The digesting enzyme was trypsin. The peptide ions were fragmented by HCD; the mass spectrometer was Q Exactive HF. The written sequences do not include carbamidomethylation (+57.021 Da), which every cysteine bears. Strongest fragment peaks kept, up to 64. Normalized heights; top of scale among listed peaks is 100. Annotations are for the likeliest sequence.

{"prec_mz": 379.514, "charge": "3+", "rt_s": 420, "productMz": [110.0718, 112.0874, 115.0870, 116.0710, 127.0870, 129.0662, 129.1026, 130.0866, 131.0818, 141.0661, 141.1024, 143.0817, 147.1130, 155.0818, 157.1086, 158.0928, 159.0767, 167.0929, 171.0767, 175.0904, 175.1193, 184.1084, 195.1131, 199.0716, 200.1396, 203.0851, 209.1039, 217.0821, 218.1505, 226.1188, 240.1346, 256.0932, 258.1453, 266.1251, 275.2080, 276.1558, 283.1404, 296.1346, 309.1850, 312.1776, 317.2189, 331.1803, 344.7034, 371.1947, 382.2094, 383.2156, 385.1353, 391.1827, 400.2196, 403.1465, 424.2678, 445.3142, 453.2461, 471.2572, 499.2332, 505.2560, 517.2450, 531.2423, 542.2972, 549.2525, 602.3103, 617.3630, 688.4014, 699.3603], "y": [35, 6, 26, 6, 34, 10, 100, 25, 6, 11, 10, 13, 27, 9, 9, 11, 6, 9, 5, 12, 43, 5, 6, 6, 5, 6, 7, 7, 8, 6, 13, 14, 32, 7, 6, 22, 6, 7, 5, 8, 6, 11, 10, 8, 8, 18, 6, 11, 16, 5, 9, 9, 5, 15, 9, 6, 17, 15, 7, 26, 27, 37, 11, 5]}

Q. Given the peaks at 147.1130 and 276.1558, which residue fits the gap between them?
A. The step is 129.0428; glutamate (E) has residue mass 129.0426 and matches it.

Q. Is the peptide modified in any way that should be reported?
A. No reportable modification.

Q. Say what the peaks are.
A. 147.11 [y1 +K], 276.16 [y2 +E], 391.18 [y3 +D], 549.25 [y5 +GT], 200.14 [b2 +KA], 331.18 [b3 +M], 517.25 [b5 +EG], 129.10 [y1-18], 130.09 [y1-17], 258.15 [y2-18], 531.24 [y5-18], 266.13 [y5-18(2+)], 499.23 [b5-18], 403.15 [GTDE internal]

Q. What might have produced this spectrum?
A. KAMEGAGTDEK - 99%

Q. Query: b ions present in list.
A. b2, b3 and b5.

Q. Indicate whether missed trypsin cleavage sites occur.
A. The peptide has 1, after K1.

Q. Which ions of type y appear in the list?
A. y1, y2, y3 and y5.

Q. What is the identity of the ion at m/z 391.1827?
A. m/z 391.1827 is y3: the last 3 residues (DEK), charge 1+.